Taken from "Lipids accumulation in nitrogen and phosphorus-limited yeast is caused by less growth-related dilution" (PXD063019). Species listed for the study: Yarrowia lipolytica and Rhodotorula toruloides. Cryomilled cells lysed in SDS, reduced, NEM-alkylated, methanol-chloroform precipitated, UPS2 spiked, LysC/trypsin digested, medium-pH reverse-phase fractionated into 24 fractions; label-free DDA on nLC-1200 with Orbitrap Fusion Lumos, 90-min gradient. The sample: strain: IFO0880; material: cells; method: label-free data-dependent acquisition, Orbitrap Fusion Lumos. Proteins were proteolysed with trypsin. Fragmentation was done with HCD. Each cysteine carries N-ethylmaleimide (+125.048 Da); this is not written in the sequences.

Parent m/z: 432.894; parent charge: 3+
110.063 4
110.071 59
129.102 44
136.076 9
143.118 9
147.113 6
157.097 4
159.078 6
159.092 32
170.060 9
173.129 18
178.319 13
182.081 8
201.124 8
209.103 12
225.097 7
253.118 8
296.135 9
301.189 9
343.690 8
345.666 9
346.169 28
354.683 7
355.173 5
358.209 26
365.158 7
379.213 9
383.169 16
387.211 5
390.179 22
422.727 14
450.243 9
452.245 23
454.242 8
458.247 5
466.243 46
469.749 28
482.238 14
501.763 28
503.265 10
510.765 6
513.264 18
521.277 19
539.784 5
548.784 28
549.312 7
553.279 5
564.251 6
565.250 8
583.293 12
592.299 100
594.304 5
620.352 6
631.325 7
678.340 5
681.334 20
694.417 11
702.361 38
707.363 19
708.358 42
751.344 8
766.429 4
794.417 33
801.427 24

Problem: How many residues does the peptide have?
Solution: Residues: 12.

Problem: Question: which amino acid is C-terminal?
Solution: Tyrosine, written Y.

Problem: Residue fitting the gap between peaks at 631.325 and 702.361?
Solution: The separation is 71.036, consistent with alanine (A) at residue mass 71.037.

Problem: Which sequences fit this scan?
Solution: LSASHVAQIHAY
Confidence: confident, 99%

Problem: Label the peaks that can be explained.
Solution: 592.30 [y11++], 110.07 [immonium H], 702.36 [y6+], 794.42 [b8+], 469.75 [y8++], 548.78 [y10++], 801.43 [y7+], 390.18 [y3+], 513.26 [y9++], 173.13 [a2+], 383.17 [SASH internal], 583.29 [y11-H2O++], 209.10 [HA internal], 503.27 [y4+], 136.08 [immonium Y], 379.21 [QIH internal], 296.14 [ASH internal], 182.08 [y1+], 253.12 [y2+], 201.12 [b2+], 631.33 [y5+], 225.10 [SH internal], 159.08 [SA internal], 539.78 [y10-H2O++], 766.43 [a8+]

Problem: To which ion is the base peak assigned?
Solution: m/z 592.299 = y11++; the last 11 residues (SASHVAQIHAY), charge 2+.

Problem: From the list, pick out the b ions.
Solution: b2 and b8.